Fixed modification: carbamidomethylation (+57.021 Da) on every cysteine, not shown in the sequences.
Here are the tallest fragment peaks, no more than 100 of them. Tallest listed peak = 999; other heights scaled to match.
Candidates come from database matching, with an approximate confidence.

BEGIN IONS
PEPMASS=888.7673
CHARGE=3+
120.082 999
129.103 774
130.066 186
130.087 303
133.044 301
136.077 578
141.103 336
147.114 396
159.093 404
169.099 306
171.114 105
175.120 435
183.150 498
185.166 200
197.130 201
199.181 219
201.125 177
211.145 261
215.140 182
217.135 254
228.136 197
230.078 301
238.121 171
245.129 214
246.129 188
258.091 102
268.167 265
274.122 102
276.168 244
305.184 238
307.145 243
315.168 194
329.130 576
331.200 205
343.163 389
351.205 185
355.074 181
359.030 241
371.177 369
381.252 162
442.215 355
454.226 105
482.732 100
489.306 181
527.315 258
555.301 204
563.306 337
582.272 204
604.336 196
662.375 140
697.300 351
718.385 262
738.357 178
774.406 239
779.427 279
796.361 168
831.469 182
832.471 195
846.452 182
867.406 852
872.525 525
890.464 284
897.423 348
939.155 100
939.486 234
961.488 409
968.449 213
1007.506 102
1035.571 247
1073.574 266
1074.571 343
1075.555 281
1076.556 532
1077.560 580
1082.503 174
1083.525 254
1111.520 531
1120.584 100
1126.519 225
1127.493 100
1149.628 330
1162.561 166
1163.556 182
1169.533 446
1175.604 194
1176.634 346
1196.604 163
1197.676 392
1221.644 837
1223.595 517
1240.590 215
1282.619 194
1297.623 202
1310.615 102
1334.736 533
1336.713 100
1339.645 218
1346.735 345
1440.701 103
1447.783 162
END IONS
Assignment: TRADFFEPFITGLSNATVDQFCK
Confidence: 99%
Alternative assignments: none close
PTMs: only the fixed ones
Error: +4.2 ppm
Matched intensity: 28%
Bond coverage: 16 of 22
Stretches of unproven order: T1-F6, Q20-F21
Peak assignments: 120.082 [F immonium], 129.103 [y1-H2O+], 130.087 [y1-NH3+], 133.044 [C(cam) immonium], 147.114 [y1+], 307.145 [y2+], 315.168 [internal LSN], 343.163 [internal VDQ], 482.732 [b8++], 582.272 [y4+], 697.300 [y5+], 738.357 [b6+], 796.361 [y6+], 867.406 [b7+], 897.423 [y7+], 968.449 [y8+], 1082.503 [y9+], 1083.525 [a9+], 1111.520 [b9+], 1169.533 [y10+], 1282.619 [y11+], 1339.645 [y12+], 1440.701 [y13+]

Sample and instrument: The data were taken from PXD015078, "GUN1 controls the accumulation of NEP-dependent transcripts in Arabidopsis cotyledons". The sample under study is from Arabidopsis thaliana. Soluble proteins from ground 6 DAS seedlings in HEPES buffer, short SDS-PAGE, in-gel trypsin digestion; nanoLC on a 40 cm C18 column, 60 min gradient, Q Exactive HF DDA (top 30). Proteolytic enzyme: trypsin.